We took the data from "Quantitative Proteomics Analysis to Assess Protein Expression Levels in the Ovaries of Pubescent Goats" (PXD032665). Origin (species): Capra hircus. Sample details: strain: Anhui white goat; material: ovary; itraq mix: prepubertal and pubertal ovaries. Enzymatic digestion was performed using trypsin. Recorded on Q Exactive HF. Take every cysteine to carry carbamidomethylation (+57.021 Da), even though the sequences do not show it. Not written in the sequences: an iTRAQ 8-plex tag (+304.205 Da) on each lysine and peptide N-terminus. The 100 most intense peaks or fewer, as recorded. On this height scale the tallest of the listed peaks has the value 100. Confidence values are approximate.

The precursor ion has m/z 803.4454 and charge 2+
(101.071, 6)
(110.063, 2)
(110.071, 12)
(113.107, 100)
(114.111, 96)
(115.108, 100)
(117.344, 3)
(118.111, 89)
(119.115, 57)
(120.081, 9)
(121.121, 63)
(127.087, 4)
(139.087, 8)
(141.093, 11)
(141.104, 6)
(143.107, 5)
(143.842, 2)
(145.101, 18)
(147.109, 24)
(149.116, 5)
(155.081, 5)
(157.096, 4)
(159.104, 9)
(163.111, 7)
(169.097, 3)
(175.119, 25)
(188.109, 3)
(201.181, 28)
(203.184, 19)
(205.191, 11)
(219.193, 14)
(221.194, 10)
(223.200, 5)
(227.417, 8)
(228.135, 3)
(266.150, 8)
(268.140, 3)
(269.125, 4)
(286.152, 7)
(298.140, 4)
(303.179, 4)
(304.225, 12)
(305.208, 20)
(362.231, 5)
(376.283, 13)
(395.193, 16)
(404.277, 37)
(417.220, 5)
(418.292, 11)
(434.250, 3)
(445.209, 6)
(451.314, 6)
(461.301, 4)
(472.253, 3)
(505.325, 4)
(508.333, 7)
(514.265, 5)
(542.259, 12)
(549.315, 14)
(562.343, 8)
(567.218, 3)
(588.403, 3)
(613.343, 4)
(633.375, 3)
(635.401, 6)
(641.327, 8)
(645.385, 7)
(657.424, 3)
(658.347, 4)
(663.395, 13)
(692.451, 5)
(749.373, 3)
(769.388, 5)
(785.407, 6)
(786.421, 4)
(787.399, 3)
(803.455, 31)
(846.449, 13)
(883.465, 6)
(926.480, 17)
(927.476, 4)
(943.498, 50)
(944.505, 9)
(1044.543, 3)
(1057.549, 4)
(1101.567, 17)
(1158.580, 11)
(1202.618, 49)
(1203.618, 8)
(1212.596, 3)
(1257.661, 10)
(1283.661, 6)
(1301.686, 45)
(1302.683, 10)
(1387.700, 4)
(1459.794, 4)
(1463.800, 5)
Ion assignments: 175.119: y1 +R; 303.179: y2 +Q; 549.315: y4 +FV; 846.449: y7 +PAE; 943.498: y8 +P; 472.253: y8^2+; 1044.543: y9 +T; 1101.567: y10 +G; 1202.618: y11 +T; 404.277: b1 +V; 505.325: b2 +T; 562.343: b3 +G; 663.395: b4 +T; 286.152: y2-NH3; 926.480: y8-NH3; 514.265: y9-NH3^2+; 645.385: b4-H2O; 376.283: a1; 635.401: a4; 266.150: int. PPA; 298.140: int. PAE; 395.193: int. PPAE; 445.209: int. PAEF; 542.259: int. PPAEF; 641.327: int. PPAEFV; 101.071: immonium Q; 113.107: tag reporter; 114.111: tag reporter; 115.108: tag reporter; 118.111: tag reporter; 119.115: tag reporter; 121.121: tag reporter; 927.476: y8-NH3 isotope; 944.505: y8 isotope; 1203.618: y11 isotope
Sequence: VTGTPPAEFVQR [high, 99%]
Modifications: only the fixed ones | Molecular formula: C65[13C]7H116N19[15N]O21 | Mass error: -4.1 ppm | Explained intensity: 64% | Bond coverage: 8 of 11 | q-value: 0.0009 | Precursor neutral mass: 1604.876 Da